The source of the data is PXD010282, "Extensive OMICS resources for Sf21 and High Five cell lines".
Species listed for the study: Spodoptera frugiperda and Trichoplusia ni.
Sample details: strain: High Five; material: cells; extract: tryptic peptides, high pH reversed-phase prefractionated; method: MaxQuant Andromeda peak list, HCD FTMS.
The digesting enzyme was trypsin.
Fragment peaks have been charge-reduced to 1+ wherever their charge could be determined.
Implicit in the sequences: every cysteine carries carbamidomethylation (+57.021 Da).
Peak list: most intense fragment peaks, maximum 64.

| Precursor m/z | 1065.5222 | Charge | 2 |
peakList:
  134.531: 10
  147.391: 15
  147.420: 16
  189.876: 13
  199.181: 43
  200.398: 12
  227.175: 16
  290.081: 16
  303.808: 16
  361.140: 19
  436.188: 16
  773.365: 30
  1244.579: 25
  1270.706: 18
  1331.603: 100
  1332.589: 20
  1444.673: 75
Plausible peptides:
1. LIGSTDVLSEDNIHTVCEK	90%
Modified residues: only the fixed ones | Molecular formula: C89H148N24O34S | Monoisotopic mass: 2129.0310 Da | Intensity explained: 64% | Source protein: Myb-binding protein 1A-like protein (LOC113502868, A0A7E5WJ99) | Location: 222-240 | Species: Trichoplusia ni | Order not fixed by the main ion series: G3-V7, S9-I13, H14-V16, C17-K19
Marked peaks: 199.181 (a2), 227.175 (b2), 290.081 (internal-CE), 436.188 (y3), 773.365 (y6), 1331.603 (y11), 1444.673 (y12)